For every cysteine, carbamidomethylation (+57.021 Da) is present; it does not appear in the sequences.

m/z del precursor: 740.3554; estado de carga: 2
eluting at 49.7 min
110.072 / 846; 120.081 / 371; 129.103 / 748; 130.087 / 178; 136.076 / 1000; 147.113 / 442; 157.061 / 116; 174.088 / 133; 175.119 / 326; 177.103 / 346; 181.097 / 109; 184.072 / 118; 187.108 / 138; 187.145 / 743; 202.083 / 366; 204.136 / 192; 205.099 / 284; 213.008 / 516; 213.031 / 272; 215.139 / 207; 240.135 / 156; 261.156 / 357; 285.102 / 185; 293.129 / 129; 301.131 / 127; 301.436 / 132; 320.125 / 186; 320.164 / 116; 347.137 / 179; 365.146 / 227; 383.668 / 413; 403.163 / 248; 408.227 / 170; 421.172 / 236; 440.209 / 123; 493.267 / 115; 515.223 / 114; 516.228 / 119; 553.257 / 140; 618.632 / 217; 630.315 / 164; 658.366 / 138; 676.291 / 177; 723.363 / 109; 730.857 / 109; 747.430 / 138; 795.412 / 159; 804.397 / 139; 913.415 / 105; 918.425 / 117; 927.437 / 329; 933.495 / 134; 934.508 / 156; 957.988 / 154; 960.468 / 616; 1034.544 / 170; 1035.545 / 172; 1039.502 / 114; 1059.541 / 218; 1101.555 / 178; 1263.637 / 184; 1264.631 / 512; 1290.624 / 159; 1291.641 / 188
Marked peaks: [(147.113, "y1"), (261.156, "y2"), (408.227, "y3"), (658.366, "y5"), (960.468, "y8"), (1059.541, "y9"), (205.099, "b2"), (320.125, "b3"), (421.172, "b4"), (129.103, "y1-H2O"), (130.087, "y1-NH3"), (403.163, "b4-H2O"), (177.103, "a2"), (110.072, "imm H"), (120.081, "imm F")]
Top candidate: GFDTVCAAHIFNK 99%
Matched intensity: 34%; Bonds covered: 8 of 12; Protein match: Epoxide hydrolase (ephx1, Q7ZVB4); Residues: 195-207; Taxon: Danio rerio; Residues the ladder does not order: G1-F2, C6-A8, H9-I10

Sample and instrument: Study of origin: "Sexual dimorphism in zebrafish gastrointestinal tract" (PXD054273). The sample under study is from Danio rerio. Experimental condition: material: gastrointestinal tract. Digestion was done with trypsin. MS/MS on Q Exactive HF, fragmentation by HCD.